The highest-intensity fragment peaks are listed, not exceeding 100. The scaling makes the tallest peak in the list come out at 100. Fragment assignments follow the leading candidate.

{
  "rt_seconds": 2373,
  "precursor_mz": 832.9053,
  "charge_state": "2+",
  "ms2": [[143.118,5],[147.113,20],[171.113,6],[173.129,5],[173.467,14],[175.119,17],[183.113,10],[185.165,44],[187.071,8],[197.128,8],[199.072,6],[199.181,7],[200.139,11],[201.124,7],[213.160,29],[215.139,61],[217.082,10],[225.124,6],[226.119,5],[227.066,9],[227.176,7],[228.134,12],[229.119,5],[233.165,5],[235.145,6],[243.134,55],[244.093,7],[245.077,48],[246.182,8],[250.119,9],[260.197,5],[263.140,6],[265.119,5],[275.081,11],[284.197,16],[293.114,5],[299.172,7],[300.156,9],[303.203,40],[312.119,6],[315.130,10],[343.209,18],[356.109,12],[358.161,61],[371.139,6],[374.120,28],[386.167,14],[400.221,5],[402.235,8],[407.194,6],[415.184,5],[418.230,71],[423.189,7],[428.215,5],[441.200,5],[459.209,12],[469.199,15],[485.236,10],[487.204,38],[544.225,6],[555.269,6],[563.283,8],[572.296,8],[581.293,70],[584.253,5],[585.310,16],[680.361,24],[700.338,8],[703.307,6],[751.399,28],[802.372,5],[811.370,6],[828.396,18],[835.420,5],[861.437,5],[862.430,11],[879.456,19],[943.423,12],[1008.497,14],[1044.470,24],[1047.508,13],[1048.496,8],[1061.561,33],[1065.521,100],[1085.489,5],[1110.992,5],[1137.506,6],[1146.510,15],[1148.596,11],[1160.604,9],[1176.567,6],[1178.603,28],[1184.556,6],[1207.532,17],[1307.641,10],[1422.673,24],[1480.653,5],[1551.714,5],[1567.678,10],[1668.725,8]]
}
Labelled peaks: 1065.521 y10, 418.230 y4, 581.293 y5, 358.161 b3, 215.139 a2, 243.134 b2, 245.077 internal-ED, 303.203 y3, 487.204 b4, 751.399 y7, 1178.603 y11, 374.120 internal-EDE, 680.361 y6, 1422.673 y13, 147.113 y1, 879.456 y8, 1008.497 y9, 386.167 internal-GEQA, 1047.508 y10-H2O, 356.109 internal-EDE-H2O, 459.209 a4, 862.430 y8-NH3, 217.082 internal-ED-CO, 315.130 internal-GEQ, 1307.641 y12, 227.066 internal-ED-H2O, 300.156 internal-ELG, 1160.604 y11-H2O, 1048.496 y10-NH3, 187.071 internal-GE, 246.182 y2, 299.172 internal-QAV, 263.140 internal-VY, 235.145 internal-VY-CO, 225.124 b2-H2O, 171.113 internal-LG, 1551.714 y14, 143.118 internal-LG-CO, 415.184 internal-DELG, 428.215 internal-LGEQ, 400.221 y4-H2O
Match: IEDELGEQAVYN[+0.9840]GVK [0.99]
Modified residues: deamidation on N12
Theoretical neutral mass: 1663.7941 Da
Intensity explained: 61%
Bond coverage: 14 of 14
Precursor neutral mass: 1663.796 Da
Stretches of unproven order: none

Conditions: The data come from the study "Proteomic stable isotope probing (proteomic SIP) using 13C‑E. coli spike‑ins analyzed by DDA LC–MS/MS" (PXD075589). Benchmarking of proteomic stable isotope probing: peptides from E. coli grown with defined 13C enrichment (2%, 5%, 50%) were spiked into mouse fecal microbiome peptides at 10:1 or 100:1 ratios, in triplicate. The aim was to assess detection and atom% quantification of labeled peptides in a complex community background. Experimental condition: organism: mouse gut microbiome with Escherichia coli spike-in; material: feces peptides spiked with E. coli peptides; treatment: 13C-labeled E. coli peptide spike-in; dose: 2 atom% 13C. Proteolysis was carried out with trypsin. Instrument = Orbitrap Fusion; fragmentation = HCD.